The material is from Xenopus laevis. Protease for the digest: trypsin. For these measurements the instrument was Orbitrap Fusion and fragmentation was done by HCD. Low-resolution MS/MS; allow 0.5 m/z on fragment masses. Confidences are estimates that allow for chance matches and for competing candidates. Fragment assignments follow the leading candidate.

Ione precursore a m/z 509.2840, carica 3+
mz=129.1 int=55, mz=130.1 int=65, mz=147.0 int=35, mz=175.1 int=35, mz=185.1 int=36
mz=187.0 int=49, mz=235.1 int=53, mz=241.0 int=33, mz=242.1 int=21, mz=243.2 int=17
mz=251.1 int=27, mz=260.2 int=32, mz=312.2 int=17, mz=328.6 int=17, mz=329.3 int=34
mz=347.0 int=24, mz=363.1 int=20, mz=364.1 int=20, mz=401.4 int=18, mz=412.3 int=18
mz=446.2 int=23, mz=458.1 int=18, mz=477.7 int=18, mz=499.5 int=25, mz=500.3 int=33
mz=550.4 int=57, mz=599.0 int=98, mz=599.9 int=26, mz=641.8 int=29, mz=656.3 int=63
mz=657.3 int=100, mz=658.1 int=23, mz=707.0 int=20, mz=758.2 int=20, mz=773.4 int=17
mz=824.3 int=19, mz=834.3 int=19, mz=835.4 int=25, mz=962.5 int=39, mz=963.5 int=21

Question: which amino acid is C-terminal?
K, that is, lysine.

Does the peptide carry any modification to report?
Negative.

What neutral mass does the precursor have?
Taking the proton mass 1.00728 off the m/z and then multiplying by 3 gives 1524.830 Da.

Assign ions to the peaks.
| m/z | ion |
|---|---|
| 147.0 | y_1 |
| 260.2 | y_2 |
| 251.1 | y_4++ |
| 834.3 | y_7 |
| 962.5 | y_8 |
| 550.4 | y_9++ |
| 599.0 | y_10++ |
| 656.3 | y_11++ |
| 707.0 | y_12++ |
| 347.0 | b_6++ |
| 129.1 | y_1-H2O |
| 312.2 | b_3-H2O |
| 187.0 | a_2 |
| 963.5 | y_8 isotope |

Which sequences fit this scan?
- LTDPHQAYVQILK | very strong, 99%

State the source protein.
Origin recognition complex subunit 1 (orc1.L, P70049), residues 599 to 611; the same sequence is also encoded elsewhere (other genes: 2).

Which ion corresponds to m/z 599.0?
m/z 599.0: y_10++, the last 10 residues (PHQAYVQILK), charge 2+.